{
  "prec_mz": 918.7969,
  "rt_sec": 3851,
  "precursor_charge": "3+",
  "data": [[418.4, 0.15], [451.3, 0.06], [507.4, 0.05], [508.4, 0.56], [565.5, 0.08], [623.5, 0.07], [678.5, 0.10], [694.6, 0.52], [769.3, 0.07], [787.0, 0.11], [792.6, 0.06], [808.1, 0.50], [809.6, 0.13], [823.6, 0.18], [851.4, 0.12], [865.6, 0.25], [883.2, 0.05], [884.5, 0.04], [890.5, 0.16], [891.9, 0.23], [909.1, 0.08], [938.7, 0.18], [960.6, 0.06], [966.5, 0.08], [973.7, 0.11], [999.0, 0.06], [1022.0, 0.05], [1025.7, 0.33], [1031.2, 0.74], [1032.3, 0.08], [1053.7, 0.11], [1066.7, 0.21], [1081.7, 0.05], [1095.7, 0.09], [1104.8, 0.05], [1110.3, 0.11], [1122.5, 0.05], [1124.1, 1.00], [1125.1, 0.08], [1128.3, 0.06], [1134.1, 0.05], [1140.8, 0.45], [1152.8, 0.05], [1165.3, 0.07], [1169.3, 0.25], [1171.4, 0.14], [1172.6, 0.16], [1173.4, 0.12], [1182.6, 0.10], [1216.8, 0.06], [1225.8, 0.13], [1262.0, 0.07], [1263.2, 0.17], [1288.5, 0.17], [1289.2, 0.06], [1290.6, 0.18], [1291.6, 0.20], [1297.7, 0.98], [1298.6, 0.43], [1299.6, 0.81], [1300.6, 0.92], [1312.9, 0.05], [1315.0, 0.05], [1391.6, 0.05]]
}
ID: [+304.2071]-LFEESDDK[+304.2071]EDEDADGK[+304.2071]
Estimated probability: 99%
Modifications: a TMTpro tag on the N-terminus, a TMTpro tag on K8 and a TMTpro tag on K16
Bonds covered: 12 of 15
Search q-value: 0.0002
Observed mass: 2753.369 Da
Labelled peaks:
1124.1  b14++
1031.2  y13++ or b12++
508.4  y2
694.6  y4 or b3
808.1  y9++
1140.8  b7
1025.7  b6
1169.3  y15++
865.6  y10++
1066.7  b13++
823.6  b4
938.7  y6
418.4  b1
809.6  y5
973.7  b11++
1053.7  y7
787.0  b8++
1182.6  y8
1095.7  y14++
966.5  y12++
565.5  b2
909.1  b10++
623.5  y3
792.6  y5-NH3
451.3  y1
1152.8  b15++

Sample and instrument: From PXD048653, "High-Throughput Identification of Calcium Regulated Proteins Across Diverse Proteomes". Organism: Homo sapiens. Proteome integral solubility alteration (PISA) thermal stability assays were used to find proteins whose thermostability changes with calcium, across human cell lysate, yeast lysate and mouse mitochondria. In these runs, HEK293T lysates treated with EGTA, calcium, magnesium or calcium plus magnesium were heated over a 42-62 °C gradient, and the soluble fractions were TMTpro-multiplexed and fractionated. The sample: strain: HEK293T; material: cell lysate, soluble fraction after heating; treatment: thermal gradient 42-62 °C (PISA). Enzyme used for proteolysis: trypsin. Fragment spectra were generated by CID and measured on Orbitrap Eclipse. Low-resolution MS/MS; allow 0.5 m/z on fragment masses.